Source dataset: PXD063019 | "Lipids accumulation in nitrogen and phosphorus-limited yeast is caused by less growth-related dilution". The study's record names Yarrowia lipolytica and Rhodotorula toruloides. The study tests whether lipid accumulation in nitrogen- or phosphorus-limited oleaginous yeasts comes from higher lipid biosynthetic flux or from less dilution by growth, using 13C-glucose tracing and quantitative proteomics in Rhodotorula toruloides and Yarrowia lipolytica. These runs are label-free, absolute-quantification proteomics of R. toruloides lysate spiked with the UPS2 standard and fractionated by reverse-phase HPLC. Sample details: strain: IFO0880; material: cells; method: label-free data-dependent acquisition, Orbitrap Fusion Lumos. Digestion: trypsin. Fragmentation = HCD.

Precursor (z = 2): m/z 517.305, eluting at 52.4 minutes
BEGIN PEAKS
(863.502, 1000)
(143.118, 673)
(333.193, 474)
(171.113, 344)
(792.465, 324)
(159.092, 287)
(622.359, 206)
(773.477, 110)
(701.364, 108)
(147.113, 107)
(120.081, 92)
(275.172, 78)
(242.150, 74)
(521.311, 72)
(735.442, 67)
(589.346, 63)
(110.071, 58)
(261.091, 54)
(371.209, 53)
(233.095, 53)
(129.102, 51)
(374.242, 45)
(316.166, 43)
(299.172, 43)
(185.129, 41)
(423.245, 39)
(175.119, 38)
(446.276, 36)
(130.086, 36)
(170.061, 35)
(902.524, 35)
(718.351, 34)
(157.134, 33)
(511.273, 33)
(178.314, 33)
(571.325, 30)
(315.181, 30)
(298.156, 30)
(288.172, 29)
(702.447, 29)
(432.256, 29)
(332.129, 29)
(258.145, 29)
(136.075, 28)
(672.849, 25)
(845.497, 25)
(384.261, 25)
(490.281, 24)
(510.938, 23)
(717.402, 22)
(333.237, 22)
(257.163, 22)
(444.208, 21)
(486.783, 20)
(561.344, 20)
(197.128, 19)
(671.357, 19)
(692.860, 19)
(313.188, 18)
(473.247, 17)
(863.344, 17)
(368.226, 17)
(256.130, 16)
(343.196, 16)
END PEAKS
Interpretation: AVAGLTFVQK
How sure: very high
Mods: none; Formula: C48H80N12O13; Monoisotopic mass: 1032.5968 Da; Backbone bonds with an ion: 8 of 9; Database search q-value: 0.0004; Measured neutral mass: 1032.595 Da
Peak labels: y1 147.11 | y2 275.17 | y3 374.24 | y4 521.31 | y5 622.36 | y6 735.44 | y6^2+ 368.23 | y7 792.47 | y8 863.50 | y8^2+ 432.26 | b2 171.11 | b3 242.15 | b4 299.17 | y1-H2O 129.10 | y1-NH3 130.09 | y2-H2O 257.16 | y2-NH3 258.15 | y8-H2O 845.50 | y8-H2O^2+ 423.25 | a2 143.12 | imm. F 120.08